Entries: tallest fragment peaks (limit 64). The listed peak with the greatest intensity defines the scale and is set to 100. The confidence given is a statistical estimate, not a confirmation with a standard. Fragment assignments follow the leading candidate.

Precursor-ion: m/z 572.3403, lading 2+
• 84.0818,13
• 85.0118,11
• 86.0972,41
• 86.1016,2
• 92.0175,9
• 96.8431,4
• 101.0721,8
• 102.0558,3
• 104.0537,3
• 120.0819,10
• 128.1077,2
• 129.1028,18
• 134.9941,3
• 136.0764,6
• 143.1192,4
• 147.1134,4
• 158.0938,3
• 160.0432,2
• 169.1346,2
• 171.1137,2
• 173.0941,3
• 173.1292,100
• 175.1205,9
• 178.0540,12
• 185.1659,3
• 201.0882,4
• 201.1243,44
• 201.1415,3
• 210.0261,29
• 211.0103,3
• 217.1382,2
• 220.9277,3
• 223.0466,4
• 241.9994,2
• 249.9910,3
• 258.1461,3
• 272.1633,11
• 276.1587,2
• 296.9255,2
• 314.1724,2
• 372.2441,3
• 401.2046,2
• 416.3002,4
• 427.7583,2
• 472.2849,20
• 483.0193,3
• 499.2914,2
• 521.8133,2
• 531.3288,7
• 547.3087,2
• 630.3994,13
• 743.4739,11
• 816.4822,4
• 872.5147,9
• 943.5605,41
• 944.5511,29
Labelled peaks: imm. K-NH3 84.0818, imm. L/I 86.0972, imm. E 102.0558, internal VA-CO 143.1192, y1-NH3+ 158.0938, internal VA 171.1137, internal AE-CO 173.0941, a2+ 173.1292, y1+ 175.1205, internal AE 201.0882, b2+ 201.1243, b3+ 272.1633, internal AEL 314.1724, y6++ 372.2441, b4+ 401.2046, y3+ 416.3002, y7-H2O++ 427.7583, y8++ 472.2849, y9++ 521.8133, y4+ 531.3288, y5+ 630.3994, y6+ 743.4739, y7+ 872.5147, y8+ 943.5605
Candidate: TVAELVDKLR (confidence 99%)
Calculated mass: 1142.6659 Da | Precursor mass error: +0.1 ppm | Intensity explained: 64%

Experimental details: Digestion of the proteins employed trypsin. Instrument = Q Exactive.